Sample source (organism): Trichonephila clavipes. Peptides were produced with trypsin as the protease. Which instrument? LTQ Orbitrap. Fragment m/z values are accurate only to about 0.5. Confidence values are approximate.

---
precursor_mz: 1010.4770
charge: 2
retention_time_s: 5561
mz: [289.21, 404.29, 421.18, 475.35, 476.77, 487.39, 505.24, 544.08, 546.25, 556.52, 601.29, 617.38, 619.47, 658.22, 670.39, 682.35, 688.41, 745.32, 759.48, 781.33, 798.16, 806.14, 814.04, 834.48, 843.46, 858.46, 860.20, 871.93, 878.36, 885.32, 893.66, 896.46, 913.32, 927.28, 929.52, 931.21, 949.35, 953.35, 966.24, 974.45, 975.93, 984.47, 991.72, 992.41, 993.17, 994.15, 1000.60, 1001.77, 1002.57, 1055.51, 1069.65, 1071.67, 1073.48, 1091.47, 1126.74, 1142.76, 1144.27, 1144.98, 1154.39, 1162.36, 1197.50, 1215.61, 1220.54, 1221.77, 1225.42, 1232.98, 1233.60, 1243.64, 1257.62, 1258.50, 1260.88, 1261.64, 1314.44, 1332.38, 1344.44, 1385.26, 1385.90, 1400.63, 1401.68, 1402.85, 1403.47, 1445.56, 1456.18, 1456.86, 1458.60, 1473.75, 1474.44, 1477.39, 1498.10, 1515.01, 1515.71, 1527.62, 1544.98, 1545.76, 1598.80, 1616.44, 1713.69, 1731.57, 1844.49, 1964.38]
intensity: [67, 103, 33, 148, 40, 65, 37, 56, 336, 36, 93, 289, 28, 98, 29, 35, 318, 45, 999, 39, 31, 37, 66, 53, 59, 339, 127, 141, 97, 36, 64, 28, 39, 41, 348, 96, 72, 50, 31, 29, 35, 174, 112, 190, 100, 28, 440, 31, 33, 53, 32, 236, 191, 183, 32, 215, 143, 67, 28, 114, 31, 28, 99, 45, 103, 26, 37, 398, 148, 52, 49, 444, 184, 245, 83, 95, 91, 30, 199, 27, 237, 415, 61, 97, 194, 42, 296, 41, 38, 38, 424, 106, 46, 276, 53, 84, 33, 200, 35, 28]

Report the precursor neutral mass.
Taking the proton mass 1.00728 off the m/z and then multiplying by 2 gives 2018.939 Da.

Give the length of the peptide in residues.
Peptide length = 24 residues.

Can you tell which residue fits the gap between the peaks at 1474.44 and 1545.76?
The observed gap, 71.32, agrees with the residue mass of alanine (A), 71.04.

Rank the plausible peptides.
GGYGGLGRGSDAAAAAAAAADGGR, 0.85 or something else, 0.15

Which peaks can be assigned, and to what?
{"y3+": 289.21, "y4+": 404.29, "y5+": 475.35, "b6+": 505.24, "y6+": 546.25, "y7+": 617.38, "y8-H2O+": 670.39, "y8+": 688.41, "y9+": 759.48, "y20++": 843.46, "y21++": 871.93, "a11+": 949.35, "y22++": 953.35, "a13+": 1091.47, "a15+": 1233.60, "b15-H2O+": 1243.64, "b15+": 1261.64, "b16-H2O+": 1314.44, "b16+": 1332.38, "b17+": 1403.47, "b18-H2O+": 1456.86, "y17+": 1458.60, "b18+": 1474.44, "y18+": 1515.71, "b19-H2O+": 1527.62, "b19+": 1545.76, "b20-H2O+": 1598.80, "b21-H2O+": 1713.69, "b21+": 1731.57}

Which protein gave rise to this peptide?
Major ampullate spidroin 3B variant 1 (MaSp3B1, A0A8X6WL15), residues 2477 to 2500; the same sequence is also encoded elsewhere (other genes: 1).